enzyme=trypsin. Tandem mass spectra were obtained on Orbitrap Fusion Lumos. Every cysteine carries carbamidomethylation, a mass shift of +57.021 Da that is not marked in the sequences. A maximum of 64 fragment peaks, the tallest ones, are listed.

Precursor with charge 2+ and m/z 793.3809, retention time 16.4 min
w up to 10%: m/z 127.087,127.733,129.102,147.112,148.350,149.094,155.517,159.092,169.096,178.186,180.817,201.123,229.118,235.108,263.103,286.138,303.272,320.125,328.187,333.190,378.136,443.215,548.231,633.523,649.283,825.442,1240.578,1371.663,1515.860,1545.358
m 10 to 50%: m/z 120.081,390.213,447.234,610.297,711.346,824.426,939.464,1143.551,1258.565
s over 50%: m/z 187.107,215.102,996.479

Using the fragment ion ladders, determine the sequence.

The precursor at m/z 793.3809 with charge 2+ has a neutral mass of 1584.747 Da.

y ions in order from the C-terminus, measured from water plus a proton (19.018):
y1 147.112: +128.094 = K
y2 333.190: +186.078 = W
y3 390.213: +57.023 = G
y4 447.234: +57.021 = G
y5 610.297: +163.063 = Y
y6 711.346: +101.049 = T
y7 824.426: +113.080 = L/I
y8 939.464: +115.038 = D
y9 996.479: +57.015 = G
y10 1143.551: +147.072 = F
y11 1258.565: +115.014 = D
y12 1371.663: +113.098 = L/I
The last y ion falls 214.09 short of MH+, which corresponds to tentatively D + V, order unknown

The b series goes from the N-terminus, and its starting value is a proton (1.007):
b2 215.102: +214.095 = tentatively D + V, order unknown
b3 328.187: +113.085 = L/I
b4 443.215: +115.028 = D

Partial sequence: [214.095]LDFGDLTYGGWK. L is written for L/I.

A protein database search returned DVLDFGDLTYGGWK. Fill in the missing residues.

DV accounts for the 214.095 gap (calc. 214.095).
Whole peptide: calculated 1584.746 Da, measured 1584.747.

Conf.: confident, 99%
Ions assigned:
mz,ion
187.107,a2
215.102,b2
996.479,y9
610.297,y5
1143.551,y10
1258.565,y11
447.234,y4
711.346,y6
824.426,y7
939.464,y8
120.081,immonium F
390.213,y3
229.118,int LD
1371.663,y12
320.125,int DFG
443.215,b4
147.112,y1
201.123,int LD-CO
263.103,int DF
328.187,b3
333.190,y2
129.102,y1-H2O
235.108,int DF-CO
286.138,int GDL
1240.578,y11-H2O
159.092,immonium W